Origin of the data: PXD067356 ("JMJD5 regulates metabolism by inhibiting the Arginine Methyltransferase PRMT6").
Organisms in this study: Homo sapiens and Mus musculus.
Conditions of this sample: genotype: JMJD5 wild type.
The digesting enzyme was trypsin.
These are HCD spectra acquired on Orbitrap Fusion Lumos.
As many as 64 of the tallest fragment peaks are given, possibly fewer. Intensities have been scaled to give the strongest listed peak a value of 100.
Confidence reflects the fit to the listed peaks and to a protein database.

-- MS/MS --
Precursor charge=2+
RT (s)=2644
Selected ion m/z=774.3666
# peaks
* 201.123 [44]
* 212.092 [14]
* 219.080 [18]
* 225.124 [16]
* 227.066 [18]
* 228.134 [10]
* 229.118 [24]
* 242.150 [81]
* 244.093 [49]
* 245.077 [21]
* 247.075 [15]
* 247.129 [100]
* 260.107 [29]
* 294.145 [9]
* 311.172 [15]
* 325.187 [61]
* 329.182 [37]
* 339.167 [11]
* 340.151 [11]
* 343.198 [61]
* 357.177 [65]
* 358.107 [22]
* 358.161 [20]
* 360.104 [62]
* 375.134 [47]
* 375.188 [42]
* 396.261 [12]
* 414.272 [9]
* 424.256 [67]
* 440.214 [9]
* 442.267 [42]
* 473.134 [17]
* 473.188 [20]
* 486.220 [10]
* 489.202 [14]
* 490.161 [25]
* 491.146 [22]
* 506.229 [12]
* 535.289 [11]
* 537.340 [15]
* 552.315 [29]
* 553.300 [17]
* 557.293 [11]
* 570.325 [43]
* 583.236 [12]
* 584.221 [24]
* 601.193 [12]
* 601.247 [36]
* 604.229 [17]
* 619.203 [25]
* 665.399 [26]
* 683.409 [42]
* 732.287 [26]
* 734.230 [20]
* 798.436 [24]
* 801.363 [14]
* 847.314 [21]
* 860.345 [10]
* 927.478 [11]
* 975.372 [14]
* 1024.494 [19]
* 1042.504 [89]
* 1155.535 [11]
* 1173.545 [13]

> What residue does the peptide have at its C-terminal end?
L/I (leucine or isoleucine).

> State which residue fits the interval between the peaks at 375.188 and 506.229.
gap=131.041; residue=methionine (M); residue mass=131.040

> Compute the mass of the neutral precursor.
From (m/z − 1.00728) × 2 we get 1546.719 Da.

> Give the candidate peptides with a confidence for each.
LQTVQLDEDMQDL (0.99)

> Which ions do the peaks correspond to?
y2 (247.129), y3 (375.188), y4 (506.229), b2 (242.150), b3 (343.198), b4 (442.267), b5 (570.325), b6 (683.409), b7 (798.436), b8 (927.478), b9 (1042.504), b10 (1173.545), y2-18 (229.118), y3-18 (357.177), y3-17 (358.161), y4-17 (489.202), y5-17 (604.229), y6-18 (732.287), y7-18 (847.314), b2-17 (225.124), b3-18 (325.187), b4-18 (424.256), b5-18 (552.315), b5-17 (553.300), b6-18 (665.399), b9-18 (1024.494), b10-18 (1155.535), a4 (414.272), int(TV) (201.123), int(DM-28) (219.080), int(DE-18) (227.066), int(VQ) (228.134), int(QD) (244.093), int(DE) (245.077), int(DM) (247.075), int(MQ) (260.107), int(QTV-18) (311.172), int(QTV) (329.182), int(DED) (360.104), int(DMQ) (375.134), int(LDED) (473.188), int(QLDE) (486.220), int(DMQD) (490.161), int(DEDM) (491.146)

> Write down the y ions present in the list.
y2, y3 and y4.

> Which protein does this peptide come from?
Homeobox protein SIX4 (SIX4, Q9UIU6, Homo sapiens), residues 769 to 781 (shared; other genes: 1).

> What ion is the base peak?
mz=247.129; ion=y2; description=the last 2 residues (DL), charge 1+